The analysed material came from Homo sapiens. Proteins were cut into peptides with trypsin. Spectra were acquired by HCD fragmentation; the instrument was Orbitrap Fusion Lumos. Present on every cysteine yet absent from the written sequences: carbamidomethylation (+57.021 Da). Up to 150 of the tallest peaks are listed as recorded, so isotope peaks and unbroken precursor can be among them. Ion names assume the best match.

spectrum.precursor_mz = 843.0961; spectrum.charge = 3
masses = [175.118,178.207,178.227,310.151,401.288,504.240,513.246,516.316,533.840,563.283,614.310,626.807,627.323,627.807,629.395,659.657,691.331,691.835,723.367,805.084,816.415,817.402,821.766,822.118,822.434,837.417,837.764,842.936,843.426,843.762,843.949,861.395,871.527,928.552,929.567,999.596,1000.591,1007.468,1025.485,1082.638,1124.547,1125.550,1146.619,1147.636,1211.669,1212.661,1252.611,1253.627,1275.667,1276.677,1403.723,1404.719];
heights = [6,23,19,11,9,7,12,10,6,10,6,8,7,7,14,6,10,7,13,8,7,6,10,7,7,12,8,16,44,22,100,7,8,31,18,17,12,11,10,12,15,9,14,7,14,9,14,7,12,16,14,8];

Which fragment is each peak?
y1	175.118
b3	310.151
y3	401.288
b9-H2O²⁺	504.240
b9²⁺	513.246
y4	516.316
b11²⁺	626.807
y5	629.395
b12²⁺	691.331
b12²⁺ 13C	691.835
b6	723.367
precursor-CH4SO³⁺	821.766
precursor-NH3³⁺	837.417
y6	871.527
y7	928.552
y8	999.596
y8 13C	1000.591
b9-H2O	1007.468
b9	1025.485
y9-CH4SO	1082.638
b10	1124.547
b10 13C	1125.550
y9	1146.619
y10-CH4SO	1211.669
b11	1252.611
y10	1275.667
y10 13C	1276.677
y11	1403.723
y11 13C	1404.719

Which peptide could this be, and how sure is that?
ATHYHLSSQVQEM[+15.9949]AGK[+114.0429]IDLLR
Certainty: very strong, 99%
Also possible: nothing close